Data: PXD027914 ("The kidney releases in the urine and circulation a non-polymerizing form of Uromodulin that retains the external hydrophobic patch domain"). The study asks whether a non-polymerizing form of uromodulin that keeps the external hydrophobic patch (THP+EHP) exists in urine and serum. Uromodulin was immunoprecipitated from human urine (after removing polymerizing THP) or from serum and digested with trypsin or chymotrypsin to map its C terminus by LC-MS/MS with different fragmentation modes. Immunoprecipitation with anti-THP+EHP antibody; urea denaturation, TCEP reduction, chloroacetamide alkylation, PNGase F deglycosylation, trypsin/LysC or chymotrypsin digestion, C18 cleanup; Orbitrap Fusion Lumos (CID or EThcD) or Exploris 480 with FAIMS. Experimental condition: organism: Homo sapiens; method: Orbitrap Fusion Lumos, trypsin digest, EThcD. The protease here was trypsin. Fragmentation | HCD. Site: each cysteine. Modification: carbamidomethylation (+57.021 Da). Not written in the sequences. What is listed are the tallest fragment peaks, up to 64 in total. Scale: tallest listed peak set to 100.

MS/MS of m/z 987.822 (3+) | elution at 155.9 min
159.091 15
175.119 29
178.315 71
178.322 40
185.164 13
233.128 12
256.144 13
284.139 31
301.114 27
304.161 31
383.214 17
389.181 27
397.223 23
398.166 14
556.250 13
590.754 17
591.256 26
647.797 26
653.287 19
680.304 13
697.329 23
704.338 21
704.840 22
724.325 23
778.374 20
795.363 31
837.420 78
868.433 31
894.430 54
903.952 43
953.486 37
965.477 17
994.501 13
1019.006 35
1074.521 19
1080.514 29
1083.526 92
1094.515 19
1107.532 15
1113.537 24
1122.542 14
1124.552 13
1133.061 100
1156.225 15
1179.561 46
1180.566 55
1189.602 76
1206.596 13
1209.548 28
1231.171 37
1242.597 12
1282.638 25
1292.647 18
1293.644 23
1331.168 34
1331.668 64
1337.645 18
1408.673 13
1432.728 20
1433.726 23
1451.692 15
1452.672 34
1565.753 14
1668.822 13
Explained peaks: y1 175.12; y3 383.21; y7 837.42; y8 965.48; y9 1094.52; y10 1209.55; y11 1337.65; y12 1452.67; y13 1565.75; y15(2+) 868.43; y16(2+) 903.95; y17(2+) 953.49; y18(2+) 1019.01; y19(2+) 1083.53; y20(2+) 1133.06; y21(2+) 1189.60; y22(2+) 1282.64; y23(2+) 1331.17; b3 301.11; b4 398.17; b6 697.33; y19-18(2+) 1074.52; y20-17(2+) 1124.55; b6-17 680.30; internal PW-28 256.14; internal PW 284.14; internal PWL 397.22; immonium W 159.09; y23(2+)+i 1331.67
Peptide: ADNPWLVEMVAGLIDKDEQPEEVAHR - secure
Calculated monoisotopic mass: 2960.4338 Da; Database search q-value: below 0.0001; Measured neutral mass: 2960.444 Da